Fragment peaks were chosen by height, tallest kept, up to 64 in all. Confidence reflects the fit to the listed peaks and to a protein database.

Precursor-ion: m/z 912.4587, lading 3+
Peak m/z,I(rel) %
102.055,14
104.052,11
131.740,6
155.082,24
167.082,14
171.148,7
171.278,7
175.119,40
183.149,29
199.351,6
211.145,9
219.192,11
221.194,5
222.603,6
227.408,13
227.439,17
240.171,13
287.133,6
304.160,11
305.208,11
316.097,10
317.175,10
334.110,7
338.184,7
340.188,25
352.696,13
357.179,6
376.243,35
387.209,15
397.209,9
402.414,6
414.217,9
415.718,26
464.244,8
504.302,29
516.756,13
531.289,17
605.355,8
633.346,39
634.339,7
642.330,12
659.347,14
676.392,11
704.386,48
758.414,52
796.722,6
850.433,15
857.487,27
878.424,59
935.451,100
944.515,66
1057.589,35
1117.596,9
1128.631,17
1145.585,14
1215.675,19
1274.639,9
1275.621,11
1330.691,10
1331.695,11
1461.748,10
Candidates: {"[iTRAQ8plex]-AQEAC[Propionamide]GPLEMDSALSVVQNLER": "good"}
Chemical formula: C107[13C]7H191N32[15N]O40S2 | Error: -1.1 ppm | Intensity explained: 76% | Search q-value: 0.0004 | Order not fixed by the main ion series: P7-L8, N19-L20
Peak identities: 175.12 [y1], 304.16 [y2], 531.29 [y4], 659.35 [y5], 758.41 [y6], 857.49 [y7], 944.52 [y8], 1057.59 [y9], 1128.63 [y10], 1215.68 [y11], 1330.69 [y12], 1461.75 [y13], 376.24 [b1], 504.30 [b2], 633.35 [b3], 704.39 [b4], 878.42 [b5], 935.45 [b6], 1145.59 [b8], 1274.64 [b9], 287.13 [y2-NH3], 642.33 [y5-NH3], 464.24 [y8-NH3^2], 605.36 [a3], 676.39 [a4], 850.43 [a5], 1117.60 [a8], 155.08 [GP internal], 183.15 [PL-CO internal], 211.15 [PL internal], 340.19 [PLE internal], 397.21 [GPLE internal], 102.06 [immonium E], 104.05 [immonium M], 1331.70 [y12 M+1]

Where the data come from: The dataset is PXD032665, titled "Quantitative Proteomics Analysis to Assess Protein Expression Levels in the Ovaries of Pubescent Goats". The sample originates from Capra hircus. Conditions of this sample: strain: Anhui white goat; material: ovary; itraq mix: prepubertal and pubertal ovaries. Digestion protease: trypsin. Measurements were performed with Q Exactive HF as the instrument.